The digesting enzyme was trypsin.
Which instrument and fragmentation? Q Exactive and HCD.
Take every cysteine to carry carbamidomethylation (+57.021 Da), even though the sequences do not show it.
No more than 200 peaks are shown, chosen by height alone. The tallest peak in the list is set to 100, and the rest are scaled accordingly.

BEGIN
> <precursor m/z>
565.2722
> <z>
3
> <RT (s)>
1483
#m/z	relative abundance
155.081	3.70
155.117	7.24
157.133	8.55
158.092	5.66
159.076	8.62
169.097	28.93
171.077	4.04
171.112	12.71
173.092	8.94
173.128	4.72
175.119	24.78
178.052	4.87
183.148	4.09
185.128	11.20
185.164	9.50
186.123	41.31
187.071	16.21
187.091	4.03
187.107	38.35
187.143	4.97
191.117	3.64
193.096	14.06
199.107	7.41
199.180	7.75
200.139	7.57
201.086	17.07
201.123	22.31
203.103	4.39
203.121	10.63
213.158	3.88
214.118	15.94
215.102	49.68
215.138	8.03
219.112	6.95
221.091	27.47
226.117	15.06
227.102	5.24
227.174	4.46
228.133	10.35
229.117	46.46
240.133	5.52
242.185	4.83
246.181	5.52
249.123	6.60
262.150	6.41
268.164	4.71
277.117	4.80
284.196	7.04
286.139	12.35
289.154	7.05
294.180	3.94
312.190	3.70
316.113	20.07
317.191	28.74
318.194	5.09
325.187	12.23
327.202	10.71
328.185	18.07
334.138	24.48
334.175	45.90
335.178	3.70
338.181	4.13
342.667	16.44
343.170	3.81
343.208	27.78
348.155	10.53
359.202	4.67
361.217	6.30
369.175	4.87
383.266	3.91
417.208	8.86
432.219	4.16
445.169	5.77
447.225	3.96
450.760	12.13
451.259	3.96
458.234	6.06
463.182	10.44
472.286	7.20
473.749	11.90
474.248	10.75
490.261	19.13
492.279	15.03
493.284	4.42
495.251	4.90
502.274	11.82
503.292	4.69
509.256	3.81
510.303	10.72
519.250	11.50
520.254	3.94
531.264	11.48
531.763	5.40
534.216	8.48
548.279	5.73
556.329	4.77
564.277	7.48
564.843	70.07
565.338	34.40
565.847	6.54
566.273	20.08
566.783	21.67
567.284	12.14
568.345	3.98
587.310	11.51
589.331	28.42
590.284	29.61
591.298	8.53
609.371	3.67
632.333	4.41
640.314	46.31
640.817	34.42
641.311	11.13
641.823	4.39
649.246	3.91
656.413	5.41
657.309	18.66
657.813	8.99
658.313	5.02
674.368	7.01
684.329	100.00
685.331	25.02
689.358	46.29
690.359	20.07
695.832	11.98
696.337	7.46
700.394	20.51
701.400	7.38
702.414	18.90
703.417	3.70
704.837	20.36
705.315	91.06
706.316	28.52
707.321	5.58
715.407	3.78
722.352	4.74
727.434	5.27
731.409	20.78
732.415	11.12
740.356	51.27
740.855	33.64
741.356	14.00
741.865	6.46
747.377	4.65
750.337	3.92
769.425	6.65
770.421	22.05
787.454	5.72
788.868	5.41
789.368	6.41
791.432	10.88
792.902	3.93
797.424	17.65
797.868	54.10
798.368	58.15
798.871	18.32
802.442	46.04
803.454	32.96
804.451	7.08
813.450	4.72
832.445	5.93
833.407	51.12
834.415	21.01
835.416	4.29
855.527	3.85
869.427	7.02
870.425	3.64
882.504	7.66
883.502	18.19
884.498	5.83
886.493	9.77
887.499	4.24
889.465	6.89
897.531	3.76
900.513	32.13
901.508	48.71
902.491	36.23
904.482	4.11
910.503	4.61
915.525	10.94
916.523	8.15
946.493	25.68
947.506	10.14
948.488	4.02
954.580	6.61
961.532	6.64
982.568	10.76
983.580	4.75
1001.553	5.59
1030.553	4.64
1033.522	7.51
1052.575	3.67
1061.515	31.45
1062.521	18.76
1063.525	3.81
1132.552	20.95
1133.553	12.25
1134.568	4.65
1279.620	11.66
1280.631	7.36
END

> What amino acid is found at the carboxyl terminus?
That is arginine (R).

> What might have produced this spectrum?
VDAEFADLKDASDAAR (firm)

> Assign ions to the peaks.
158.092: y1-17, 175.119: y1, 187.107: a2, 215.102: b2, 286.139: b3, 316.113: int. DAE, 317.191: y3, 318.194: y3 13C, 334.138: int. FAD, 348.155: int. AEF, 417.208: y8^2, 432.219: y4, 447.225: int. FADL, 463.182: int. DAEF, 473.749: y9^2, 474.248: y9^2 13C, 495.251: b9^2, 519.250: y5, 520.254: y5 13C, 531.264: y10^2, 531.763: y10^2 13C, 590.284: y6, 640.314: y12^2, 640.817: y12^2 13C, 695.832: y13-18^2, 696.337: y13-18^2 13C, 704.837: y13^2, 705.315: y7, 706.316: y7 13C, 707.321: y7 13C2, 740.356: y14^2, 740.855: y14^2 13C, 741.356: y14^2 13C2, 741.865: y14^2 13C3, 788.868: y15-18^2, 789.368: y15-18^2 13C, 797.868: y15^2, 798.368: y15^2 13C, 798.871: y15^2 13C2, 833.407: y8, 834.415: y8 13C, 835.416: y8 13C2, 946.493: y9, 1061.515: y10, 1062.521: y10 13C, 1063.525: y10 13C2, 1132.552: y11, 1133.553: y11 13C, 1279.620: y12, 1280.631: y12 13C

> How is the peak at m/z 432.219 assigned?
The peak at m/z 432.219 is assigned to y4, which represents the last 4 residues (DAAR), charge 1+.

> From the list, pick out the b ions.
b2, b3 and b9.